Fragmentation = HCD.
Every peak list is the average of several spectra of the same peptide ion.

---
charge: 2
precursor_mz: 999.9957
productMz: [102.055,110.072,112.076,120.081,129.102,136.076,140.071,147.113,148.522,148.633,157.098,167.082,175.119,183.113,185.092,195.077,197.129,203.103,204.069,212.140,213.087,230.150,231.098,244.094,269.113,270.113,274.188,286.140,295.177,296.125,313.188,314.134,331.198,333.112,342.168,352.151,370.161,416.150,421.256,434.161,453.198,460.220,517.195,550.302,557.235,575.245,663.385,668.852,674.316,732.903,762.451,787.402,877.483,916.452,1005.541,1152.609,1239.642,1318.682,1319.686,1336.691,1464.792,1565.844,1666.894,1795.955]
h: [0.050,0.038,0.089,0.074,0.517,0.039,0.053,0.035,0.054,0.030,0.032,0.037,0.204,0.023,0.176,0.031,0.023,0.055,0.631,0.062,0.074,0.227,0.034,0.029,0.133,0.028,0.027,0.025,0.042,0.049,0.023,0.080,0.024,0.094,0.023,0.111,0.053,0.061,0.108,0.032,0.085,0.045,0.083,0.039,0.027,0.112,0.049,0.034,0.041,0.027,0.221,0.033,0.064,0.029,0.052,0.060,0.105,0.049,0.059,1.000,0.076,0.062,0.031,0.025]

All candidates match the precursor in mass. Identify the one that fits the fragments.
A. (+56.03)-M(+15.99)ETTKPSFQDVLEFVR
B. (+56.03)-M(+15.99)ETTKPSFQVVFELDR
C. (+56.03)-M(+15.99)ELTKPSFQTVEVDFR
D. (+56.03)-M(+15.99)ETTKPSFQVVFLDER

A, sequence (+56.03)-M(+15.99)ETTKPSFQDVLEFVR.

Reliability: 0.99
Ions assigned: 102.055 immonium E, 120.081 immonium F, 157.098 int PS-CO, 167.082 int PS-H2O, 175.119 y1, 185.092 int PS, 203.103 int TT, 204.069 b1, 212.140 int TK-H2O, 213.087 int ET-H2O, 230.150 int TK, 231.098 int ET, 244.094 int QD, 269.113 b2-CH4SO, 270.113 b2-CH4SO M+1, 274.188 y2, 295.177 int KPS-H2O, 313.188 int KPS, 331.198 int TTK, 333.112 b2, 370.161 b3-CH4SO, 416.150 b3-H2O, 421.256 y3, 434.161 b3, 460.220 int PSFQ, 517.195 b4-H2O, 550.302 y4, 575.245 int PSFQD, 663.385 y5, 668.852 y11(2+), 674.316 int PSFQDV, 732.903 y12(2+), 762.451 y6, 877.483 y7, 1005.541 y8, 1152.609 y9, 1239.642 y10, 1318.682 y11-H2O, 1319.686 y11-H2O M+1, 1336.691 y11, 1464.792 y12, 1565.844 y13, 1666.894 y14